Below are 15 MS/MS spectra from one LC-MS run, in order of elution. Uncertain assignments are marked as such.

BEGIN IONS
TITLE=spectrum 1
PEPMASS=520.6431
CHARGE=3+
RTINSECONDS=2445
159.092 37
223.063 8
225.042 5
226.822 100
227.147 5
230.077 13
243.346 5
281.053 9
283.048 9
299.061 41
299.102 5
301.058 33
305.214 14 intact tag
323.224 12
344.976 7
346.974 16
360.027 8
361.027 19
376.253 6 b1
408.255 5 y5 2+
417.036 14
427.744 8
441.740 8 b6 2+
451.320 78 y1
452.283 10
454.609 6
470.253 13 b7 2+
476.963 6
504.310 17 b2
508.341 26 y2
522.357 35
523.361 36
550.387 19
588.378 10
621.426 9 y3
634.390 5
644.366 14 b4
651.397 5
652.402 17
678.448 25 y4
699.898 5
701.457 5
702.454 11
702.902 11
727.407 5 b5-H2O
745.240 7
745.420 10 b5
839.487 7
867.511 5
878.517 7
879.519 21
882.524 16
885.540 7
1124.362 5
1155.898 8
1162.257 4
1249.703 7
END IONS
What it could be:
  (+304.21)-AQAS(-18.01)THGIGK(+304.21)	0.55
  (+304.21)-AQAST(-18.01)HGIGK(+304.21)	0.35
The site of the modification is ambiguous.

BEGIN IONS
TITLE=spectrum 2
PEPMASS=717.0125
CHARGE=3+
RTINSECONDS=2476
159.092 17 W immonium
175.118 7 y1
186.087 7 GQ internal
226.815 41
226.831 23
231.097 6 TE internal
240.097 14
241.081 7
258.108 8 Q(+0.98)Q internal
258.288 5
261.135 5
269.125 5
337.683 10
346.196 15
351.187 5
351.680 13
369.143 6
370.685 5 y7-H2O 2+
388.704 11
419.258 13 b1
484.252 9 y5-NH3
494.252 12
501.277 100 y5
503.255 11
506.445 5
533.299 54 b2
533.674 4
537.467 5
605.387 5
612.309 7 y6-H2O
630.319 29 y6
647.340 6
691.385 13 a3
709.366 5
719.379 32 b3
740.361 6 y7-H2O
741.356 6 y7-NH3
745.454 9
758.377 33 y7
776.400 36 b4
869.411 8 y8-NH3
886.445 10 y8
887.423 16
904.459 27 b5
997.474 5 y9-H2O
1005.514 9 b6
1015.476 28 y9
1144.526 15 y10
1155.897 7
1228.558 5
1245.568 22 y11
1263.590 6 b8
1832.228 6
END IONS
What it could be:
  (+304.21)-NNWGQTEQ(+0.98)QQEPSAAR	0.80
  (+304.21)-NNWGQTEQQ(+0.98)QEPSAAR	0.15
The site of the modification is ambiguous.

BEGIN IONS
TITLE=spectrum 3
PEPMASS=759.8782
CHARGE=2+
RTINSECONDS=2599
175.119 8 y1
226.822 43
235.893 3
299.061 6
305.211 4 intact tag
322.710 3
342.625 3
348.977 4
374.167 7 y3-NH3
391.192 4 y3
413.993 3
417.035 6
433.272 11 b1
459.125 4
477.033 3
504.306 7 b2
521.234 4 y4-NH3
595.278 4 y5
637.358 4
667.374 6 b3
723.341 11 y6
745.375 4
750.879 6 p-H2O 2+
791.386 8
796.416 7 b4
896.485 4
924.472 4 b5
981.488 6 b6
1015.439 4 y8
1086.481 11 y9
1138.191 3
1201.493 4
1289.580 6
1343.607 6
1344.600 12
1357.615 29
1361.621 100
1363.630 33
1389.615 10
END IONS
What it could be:
  (+304.21)-QAYEQGFSQ(+0.98)R	0.95
Molecular formula: C60[13C]7H100N16[15N]2O22
Error: -1.1 ppm

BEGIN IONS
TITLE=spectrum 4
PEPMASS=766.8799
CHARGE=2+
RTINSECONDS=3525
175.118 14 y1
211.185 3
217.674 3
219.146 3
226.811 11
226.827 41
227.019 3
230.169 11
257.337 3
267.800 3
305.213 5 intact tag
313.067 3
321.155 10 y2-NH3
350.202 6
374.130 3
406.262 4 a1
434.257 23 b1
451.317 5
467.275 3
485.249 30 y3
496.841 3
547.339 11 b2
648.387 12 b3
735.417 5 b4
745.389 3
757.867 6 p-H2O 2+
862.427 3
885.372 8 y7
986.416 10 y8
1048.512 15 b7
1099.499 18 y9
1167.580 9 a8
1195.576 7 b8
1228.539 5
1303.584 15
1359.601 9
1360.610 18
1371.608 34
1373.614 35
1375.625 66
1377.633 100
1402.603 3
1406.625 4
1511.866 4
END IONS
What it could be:
  (+304.21)-EITSTDD(-18.01)FYR	0.30
  (+304.21)-EITSTD(-18.01)DFYR	0.30
  (+304.21)-EITST(-18.01)DDFYR	0.30
The site of the modification is ambiguous.

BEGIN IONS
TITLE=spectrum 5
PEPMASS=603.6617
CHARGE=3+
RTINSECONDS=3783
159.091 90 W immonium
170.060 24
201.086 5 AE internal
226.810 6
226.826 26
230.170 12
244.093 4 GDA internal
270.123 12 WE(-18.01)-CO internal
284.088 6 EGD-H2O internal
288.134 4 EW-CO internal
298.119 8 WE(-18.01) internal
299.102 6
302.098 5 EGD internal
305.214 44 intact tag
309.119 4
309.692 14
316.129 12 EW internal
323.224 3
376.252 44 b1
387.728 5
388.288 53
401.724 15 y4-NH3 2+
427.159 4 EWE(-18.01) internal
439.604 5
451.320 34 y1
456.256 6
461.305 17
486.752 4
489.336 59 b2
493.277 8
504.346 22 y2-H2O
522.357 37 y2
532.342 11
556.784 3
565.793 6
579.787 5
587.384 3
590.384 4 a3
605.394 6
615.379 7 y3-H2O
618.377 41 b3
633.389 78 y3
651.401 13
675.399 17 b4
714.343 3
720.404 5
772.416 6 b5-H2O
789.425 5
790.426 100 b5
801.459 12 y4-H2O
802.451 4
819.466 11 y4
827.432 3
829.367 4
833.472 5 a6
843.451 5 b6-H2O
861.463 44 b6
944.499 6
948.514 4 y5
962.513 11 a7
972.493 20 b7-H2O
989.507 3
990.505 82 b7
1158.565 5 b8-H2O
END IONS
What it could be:
  (+304.21)-ALEGDAEWE(-18.01)AK(+304.21)	0.85
  none of these	0.15
Molecular formula: C69[13C]14H127N15[15N]4O25
Error: +1.7 ppm

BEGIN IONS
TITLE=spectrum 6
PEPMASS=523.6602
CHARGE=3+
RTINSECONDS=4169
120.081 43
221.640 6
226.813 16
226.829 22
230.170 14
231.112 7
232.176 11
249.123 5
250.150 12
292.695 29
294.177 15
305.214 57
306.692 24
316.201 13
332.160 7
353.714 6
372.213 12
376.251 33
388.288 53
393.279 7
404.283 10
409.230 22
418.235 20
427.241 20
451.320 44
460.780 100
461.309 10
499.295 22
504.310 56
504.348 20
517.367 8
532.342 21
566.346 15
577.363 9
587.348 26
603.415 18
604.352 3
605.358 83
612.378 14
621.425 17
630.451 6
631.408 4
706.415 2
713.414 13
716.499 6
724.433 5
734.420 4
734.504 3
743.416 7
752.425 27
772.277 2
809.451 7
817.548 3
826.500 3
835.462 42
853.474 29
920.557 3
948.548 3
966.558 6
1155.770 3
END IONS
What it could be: no reliable match

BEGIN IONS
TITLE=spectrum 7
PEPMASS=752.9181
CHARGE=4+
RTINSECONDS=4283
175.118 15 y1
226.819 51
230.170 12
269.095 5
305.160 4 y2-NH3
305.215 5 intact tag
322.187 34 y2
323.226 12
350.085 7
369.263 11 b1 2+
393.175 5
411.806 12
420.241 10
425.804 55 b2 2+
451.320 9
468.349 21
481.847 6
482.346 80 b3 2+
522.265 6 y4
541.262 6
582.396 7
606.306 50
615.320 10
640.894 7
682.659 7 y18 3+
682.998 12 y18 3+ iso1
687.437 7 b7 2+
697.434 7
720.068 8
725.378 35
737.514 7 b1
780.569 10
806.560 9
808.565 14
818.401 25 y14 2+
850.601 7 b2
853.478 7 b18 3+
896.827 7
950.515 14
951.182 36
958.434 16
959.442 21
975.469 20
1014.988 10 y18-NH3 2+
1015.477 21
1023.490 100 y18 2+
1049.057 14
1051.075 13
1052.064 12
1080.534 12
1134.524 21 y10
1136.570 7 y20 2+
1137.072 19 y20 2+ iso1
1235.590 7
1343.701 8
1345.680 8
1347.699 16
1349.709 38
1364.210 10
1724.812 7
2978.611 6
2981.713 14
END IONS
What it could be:
  (+304.21)-K(+304.21)LIPPSQ(+0.98)TFPRPAPMSEAEFR	0.85
  none of these	0.15
Molecular formula: C125[13C]14H220N30[15N]4O37S
Error: -0.6 ppm

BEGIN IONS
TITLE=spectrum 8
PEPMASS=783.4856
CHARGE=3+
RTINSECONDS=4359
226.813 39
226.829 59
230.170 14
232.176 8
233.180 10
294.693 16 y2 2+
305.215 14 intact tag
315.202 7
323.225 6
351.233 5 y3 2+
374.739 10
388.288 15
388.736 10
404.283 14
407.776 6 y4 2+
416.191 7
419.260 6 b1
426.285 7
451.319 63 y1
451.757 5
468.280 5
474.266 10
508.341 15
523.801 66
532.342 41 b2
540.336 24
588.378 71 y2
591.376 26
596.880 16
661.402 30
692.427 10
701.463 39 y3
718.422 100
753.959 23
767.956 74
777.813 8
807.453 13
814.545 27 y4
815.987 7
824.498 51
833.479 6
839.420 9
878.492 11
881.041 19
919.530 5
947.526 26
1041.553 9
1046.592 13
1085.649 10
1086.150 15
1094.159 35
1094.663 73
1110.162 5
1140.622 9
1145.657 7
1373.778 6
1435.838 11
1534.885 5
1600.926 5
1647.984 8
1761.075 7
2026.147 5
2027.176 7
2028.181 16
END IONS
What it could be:
  (+304.21)-NIPEAN(+0.98)RK(+304.21)ILHK(+304.21) isolated at M+2	0.85
  none of these	0.15
Molecular formula: C87[13C]21H183N23[15N]6O27

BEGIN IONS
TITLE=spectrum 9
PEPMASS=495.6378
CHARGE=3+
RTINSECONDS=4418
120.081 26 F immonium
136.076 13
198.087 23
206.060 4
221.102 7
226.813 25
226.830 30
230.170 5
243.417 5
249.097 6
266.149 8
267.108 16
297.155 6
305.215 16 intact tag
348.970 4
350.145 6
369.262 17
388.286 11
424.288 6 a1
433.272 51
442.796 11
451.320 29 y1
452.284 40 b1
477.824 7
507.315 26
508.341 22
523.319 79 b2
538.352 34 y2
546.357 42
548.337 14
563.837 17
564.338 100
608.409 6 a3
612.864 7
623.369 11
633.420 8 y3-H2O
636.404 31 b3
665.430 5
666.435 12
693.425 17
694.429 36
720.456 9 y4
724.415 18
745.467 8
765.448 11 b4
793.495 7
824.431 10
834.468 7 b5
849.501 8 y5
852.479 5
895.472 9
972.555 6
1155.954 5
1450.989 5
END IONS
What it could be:
  (+304.21)-FALES(-18.01)ISK(+304.21)	0.30
  (+304.21)-FALESIS(-18.01)K(+304.21)	0.20
  none of these	0.50
The site of the modification is ambiguous.

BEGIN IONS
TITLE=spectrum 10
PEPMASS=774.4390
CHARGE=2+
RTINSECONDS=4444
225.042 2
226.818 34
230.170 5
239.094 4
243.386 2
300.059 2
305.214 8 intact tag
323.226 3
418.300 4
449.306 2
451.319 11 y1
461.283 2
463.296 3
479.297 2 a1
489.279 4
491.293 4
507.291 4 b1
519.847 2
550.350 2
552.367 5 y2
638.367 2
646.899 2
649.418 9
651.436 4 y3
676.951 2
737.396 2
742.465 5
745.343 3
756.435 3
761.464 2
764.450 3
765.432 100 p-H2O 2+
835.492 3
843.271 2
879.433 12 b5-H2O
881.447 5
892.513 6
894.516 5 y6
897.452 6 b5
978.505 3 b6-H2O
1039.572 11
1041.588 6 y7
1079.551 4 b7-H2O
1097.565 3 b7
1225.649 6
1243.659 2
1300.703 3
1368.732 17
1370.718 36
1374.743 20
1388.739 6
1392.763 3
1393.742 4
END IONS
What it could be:
  (+304.21)-W(+15.99)FGADVTK(+304.21)	0.85
  none of these	0.15
Molecular formula: C60[13C]14H112N12[15N]4O19
Error: -0.4 ppm

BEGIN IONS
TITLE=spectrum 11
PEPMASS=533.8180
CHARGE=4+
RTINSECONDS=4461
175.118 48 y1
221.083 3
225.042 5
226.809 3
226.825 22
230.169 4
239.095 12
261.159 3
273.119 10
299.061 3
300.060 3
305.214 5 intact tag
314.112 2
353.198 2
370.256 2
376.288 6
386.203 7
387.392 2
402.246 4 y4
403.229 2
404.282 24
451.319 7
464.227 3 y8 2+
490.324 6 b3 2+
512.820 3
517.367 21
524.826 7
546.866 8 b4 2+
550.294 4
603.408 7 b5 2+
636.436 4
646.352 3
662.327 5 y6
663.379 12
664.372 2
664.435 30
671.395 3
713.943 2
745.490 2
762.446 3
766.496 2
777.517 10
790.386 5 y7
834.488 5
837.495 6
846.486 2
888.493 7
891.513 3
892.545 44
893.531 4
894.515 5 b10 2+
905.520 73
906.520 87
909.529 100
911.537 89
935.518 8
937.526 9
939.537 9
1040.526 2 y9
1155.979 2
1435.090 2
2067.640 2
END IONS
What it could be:
  (+304.21)-LK(+304.21)EIIHQQ(+0.98)MGGLR	0.35
  none of these	0.65

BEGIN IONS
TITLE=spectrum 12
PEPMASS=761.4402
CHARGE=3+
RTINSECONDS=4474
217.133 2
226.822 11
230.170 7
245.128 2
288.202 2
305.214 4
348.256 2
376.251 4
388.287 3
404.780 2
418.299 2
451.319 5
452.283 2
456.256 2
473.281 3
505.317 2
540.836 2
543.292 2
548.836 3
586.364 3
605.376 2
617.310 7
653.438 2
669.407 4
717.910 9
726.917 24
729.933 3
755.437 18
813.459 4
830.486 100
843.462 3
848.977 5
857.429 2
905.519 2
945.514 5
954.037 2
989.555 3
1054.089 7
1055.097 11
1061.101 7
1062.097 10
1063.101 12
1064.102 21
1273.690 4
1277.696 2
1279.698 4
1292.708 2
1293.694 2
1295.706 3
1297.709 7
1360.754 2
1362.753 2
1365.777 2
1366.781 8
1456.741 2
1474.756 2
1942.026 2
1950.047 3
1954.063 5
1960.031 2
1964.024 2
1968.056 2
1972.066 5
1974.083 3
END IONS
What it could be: no confident match

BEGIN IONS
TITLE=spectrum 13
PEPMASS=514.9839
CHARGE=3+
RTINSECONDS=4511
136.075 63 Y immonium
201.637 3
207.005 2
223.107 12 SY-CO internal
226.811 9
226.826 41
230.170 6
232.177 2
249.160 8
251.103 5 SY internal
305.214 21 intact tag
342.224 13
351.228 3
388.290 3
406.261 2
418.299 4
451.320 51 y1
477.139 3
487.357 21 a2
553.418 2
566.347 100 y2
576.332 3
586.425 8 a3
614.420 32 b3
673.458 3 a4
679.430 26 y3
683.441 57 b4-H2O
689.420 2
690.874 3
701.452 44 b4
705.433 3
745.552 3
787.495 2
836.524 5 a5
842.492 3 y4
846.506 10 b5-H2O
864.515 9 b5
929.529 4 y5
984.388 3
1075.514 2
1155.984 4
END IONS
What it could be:
  (+304.21)-PLVSYIDK(+304.21)	0.98
Molecular formula: C60[13C]14H121N11[15N]4O19
Error: -1.0 ppm

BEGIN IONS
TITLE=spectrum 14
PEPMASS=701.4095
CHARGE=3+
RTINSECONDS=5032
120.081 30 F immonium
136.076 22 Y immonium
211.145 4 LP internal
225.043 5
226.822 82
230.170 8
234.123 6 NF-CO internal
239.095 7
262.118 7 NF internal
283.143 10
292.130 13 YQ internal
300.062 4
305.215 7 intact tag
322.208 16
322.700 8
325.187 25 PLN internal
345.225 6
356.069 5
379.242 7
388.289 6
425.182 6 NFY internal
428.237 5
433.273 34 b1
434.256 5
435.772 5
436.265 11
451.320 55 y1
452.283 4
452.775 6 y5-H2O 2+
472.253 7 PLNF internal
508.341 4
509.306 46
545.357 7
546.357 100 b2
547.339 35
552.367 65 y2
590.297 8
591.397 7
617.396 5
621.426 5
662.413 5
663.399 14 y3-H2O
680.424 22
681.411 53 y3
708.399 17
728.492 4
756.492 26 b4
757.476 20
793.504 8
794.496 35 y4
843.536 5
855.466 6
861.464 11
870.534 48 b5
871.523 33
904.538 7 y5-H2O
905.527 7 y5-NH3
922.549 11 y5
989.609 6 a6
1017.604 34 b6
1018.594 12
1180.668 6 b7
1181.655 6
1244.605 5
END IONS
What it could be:
  (+304.21)-QLPLNFYQIQ(+0.98)TK(+304.21)	0.65
  (+304.21)-QLPLNFYQ(+0.98)IQTK(+304.21)	0.25
The site of the modification is ambiguous.

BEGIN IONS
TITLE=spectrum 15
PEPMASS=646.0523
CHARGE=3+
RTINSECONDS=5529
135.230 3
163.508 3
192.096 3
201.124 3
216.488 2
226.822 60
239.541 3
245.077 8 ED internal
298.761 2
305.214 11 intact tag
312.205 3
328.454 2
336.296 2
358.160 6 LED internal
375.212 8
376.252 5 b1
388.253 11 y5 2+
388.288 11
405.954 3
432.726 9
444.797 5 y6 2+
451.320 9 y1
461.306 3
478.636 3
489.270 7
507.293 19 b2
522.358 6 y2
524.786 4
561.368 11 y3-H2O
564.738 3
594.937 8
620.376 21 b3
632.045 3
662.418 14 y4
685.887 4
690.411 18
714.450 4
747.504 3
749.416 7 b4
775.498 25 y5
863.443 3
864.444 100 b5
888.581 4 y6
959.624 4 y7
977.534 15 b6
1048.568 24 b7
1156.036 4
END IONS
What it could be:
  (+304.21)-AMLEDIAILT(-18.01)GAK(+304.21)	0.65
  none of these	0.35

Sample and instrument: Protease: trypsin. For these measurements the instrument was Orbitrap Fusion Lumos.